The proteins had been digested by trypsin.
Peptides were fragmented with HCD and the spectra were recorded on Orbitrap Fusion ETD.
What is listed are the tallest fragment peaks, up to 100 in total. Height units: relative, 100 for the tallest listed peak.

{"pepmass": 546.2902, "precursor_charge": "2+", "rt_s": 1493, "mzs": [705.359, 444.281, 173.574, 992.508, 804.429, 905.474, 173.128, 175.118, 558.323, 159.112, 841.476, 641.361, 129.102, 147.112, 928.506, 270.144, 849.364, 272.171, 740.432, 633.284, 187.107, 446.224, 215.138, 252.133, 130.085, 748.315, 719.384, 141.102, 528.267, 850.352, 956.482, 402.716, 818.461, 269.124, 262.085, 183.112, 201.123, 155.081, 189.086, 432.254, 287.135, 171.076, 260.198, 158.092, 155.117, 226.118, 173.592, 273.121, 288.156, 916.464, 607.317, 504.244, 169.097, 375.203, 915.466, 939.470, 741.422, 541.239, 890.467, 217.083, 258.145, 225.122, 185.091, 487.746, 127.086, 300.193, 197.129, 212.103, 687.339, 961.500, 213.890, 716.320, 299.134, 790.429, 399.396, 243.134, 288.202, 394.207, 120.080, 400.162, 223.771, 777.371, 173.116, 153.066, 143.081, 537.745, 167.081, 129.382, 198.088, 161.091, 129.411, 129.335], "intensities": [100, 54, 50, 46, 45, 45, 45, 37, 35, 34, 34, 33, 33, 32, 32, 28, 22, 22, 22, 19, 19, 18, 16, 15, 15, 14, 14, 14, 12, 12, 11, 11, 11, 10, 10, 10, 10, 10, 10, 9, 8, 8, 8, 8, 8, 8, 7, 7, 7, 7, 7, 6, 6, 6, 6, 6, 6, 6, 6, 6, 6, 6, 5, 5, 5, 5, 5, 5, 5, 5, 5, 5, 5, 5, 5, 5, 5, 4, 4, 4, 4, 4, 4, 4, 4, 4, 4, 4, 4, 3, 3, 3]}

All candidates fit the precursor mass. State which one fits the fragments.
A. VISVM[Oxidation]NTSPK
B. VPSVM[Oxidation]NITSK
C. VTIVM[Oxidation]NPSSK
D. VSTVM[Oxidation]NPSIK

The answer is D, VSTVM[Oxidation]NPSIK.

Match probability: 0.99
Ions assigned:
y6: 705.359
y4: 444.281
y9: 992.508
y7: 804.429
y8: 905.474
y5: 558.323
a2: 159.112
y8-64: 841.476
y6-64: 641.361
y1-18: 129.102
y1: 147.112
y9-64: 928.506
b3-18: 270.144
y7-64: 740.432
b2: 187.107
y1-17: 130.085
y7^2+: 402.716
y2: 260.198
b3: 288.156
b2-18: 169.097
y9-18^2+: 487.746
internal NPS: 299.134
y7-17^2+: 394.207